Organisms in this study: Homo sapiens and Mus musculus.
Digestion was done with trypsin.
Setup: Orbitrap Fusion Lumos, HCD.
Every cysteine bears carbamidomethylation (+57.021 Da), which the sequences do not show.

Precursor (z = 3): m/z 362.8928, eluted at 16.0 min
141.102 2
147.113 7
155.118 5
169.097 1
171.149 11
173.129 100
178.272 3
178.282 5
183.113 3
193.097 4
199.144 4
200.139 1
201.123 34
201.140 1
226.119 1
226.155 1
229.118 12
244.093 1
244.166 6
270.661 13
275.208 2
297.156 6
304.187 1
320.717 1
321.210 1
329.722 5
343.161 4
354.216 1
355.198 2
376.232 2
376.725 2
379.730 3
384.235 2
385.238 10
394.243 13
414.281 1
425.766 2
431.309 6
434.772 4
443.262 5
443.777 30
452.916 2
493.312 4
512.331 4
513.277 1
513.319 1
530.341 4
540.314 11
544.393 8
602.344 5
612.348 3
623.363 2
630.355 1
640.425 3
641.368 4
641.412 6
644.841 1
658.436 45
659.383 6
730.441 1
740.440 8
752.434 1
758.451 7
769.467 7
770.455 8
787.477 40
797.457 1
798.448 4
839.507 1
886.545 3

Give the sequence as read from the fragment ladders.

Neutral mass 1085.657 Da (precursor m/z 362.8928, 3+).

The y series is read from the C-terminus and starts from water plus a proton (19.018):
y1 147.113: +128.095 = K
y2 275.208: +128.095 = K
y3 431.309: +156.101 = R
y4 544.393: +113.084 = L/I
y5 658.436: +114.043 = N
y6 787.477: +129.041 = E
y7 886.545: +99.068 = V
How far from the last y ion to MH+? 200.12 = a gap that may be L/I + S, or T + V (this step gives no order)

The steps fix [200.12 Da]VENLRKK, where a mass stands for residues that they leave open. Any L could be I.

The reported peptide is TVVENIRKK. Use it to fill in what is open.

- TV: calculated 200.116, observed 200.12
Total: 1085.656 Da calculated, 1085.657 Da from the precursor.

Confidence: 99%
Peaks accounted for: y1 147.113; y2 275.208; y3 431.309; y4 544.393; y5 658.436; y5^2 329.722; y6 787.477; y6^2 394.243; y7 886.545; y7^2 443.777; y8^2 493.312; b2 201.123; y3-17 414.281; y5-17 641.412; y5-17^2 321.210; y6-18 769.467; y6-17 770.455; y6-18^2 385.238; y7-18^2 434.772; b2-18 183.113; a2 173.129; internal VV-28 171.149; internal VV 199.144; internal VE 229.118; internal EN 244.093; internal VEN 343.161; internal NIR 384.235; internal NIRK 512.331; internal ENIR 513.277